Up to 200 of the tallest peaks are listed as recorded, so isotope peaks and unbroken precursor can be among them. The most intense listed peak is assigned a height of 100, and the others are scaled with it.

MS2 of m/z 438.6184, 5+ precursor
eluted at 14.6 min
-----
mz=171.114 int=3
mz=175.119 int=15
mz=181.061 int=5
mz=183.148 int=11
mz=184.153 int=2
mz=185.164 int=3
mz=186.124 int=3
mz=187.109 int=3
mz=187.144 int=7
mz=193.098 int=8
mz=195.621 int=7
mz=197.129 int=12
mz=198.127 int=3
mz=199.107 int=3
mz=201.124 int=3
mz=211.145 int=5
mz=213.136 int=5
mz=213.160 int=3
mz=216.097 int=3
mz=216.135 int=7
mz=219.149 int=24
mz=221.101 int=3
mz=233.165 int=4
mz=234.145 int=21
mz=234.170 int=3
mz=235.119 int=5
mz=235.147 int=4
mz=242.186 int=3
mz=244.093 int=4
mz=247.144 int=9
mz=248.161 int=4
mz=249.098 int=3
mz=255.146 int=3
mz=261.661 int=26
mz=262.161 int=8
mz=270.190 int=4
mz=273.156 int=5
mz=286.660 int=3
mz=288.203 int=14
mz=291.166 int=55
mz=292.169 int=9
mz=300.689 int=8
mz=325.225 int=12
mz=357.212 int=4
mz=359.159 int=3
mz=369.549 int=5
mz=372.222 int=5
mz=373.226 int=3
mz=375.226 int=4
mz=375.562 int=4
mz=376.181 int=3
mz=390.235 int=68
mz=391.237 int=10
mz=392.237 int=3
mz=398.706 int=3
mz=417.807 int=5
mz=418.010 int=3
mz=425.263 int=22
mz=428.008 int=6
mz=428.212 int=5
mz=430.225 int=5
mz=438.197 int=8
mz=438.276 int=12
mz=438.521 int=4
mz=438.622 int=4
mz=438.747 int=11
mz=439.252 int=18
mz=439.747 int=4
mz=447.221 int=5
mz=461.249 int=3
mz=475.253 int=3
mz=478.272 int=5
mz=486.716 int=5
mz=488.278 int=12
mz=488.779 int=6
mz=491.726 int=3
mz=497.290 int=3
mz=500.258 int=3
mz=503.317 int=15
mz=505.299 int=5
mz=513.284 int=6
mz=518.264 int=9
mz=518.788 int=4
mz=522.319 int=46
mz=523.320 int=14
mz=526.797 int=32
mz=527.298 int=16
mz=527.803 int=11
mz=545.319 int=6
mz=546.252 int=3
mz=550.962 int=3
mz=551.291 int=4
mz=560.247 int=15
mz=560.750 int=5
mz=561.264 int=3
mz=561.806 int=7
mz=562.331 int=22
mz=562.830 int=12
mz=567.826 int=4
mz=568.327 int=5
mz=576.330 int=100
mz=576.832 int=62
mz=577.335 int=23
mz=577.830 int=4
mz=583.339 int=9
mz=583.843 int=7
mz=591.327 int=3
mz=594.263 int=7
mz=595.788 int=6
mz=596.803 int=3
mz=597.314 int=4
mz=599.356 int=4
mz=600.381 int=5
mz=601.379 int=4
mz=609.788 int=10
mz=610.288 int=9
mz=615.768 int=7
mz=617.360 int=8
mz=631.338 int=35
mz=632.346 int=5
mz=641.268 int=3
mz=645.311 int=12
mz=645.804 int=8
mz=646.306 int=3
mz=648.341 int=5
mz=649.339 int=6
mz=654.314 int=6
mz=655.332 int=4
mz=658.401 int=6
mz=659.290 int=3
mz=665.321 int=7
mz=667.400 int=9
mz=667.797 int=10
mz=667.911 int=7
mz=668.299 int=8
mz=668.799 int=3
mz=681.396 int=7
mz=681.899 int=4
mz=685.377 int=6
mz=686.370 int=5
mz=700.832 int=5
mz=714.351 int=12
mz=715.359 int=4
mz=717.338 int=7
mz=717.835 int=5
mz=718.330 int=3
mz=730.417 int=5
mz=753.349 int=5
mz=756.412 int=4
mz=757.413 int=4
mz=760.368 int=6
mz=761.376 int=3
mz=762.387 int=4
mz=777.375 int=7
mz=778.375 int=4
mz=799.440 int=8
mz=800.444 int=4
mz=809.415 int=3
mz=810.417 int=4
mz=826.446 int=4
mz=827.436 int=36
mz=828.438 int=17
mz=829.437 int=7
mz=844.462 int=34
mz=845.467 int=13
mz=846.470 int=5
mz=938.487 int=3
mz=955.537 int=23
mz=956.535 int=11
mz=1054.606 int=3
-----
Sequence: SQHGEHERPEFVAYPHLR
How sure: high
Modified residues: none; Monoisotopic mass: 2188.0562 Da; Precursor mass error: -0.3 ppm; Share of listed intensity explained: 14%; Bond coverage: 10 of 17; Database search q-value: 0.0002; Neutral mass: 2188.056 Da; Order not shown by the fragments: S1-Q2, H3-E5, H6-E10
Fragment matches: y1+ (175.119); y3++ (213.136); b2+ (216.097); y4++ (261.661); y4++ isotope (262.161); y2+ (288.203); y3+ (425.263); precursor^5 (438.622); y4+ (522.319); y4+ isotope (523.320); y13+++ (550.962); y13+++ isotope (551.291); b10++ (594.263); b11-NH3++ (659.290); b11++ (667.797); b11++ isotope (668.299); b11++ 2nd isotope (668.799); y5+ (685.377); b12++ (717.338); b12++ isotope (717.835); y6+ (756.412); y6+ isotope (757.413)
Apparently also in the isolation window: LRNESNLKPVPIVGSK, charge 4, m/z 438.51; its peaks: y2+ (234.145); y3+ (291.166); y4+ (390.235); y5+ (503.317); b6+ (714.351); b7+ (827.436); b8+ (955.537)

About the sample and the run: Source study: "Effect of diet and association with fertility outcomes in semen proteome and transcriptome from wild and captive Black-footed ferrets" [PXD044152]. Species of origin: Mustela nigripes. Conditions of this sample: material: semen (pooled by diet group); method: C18 nanoLC 60 min, Orbitrap Exploris 480, data-dependent acquisition. The peptides result from digestion with trypsin.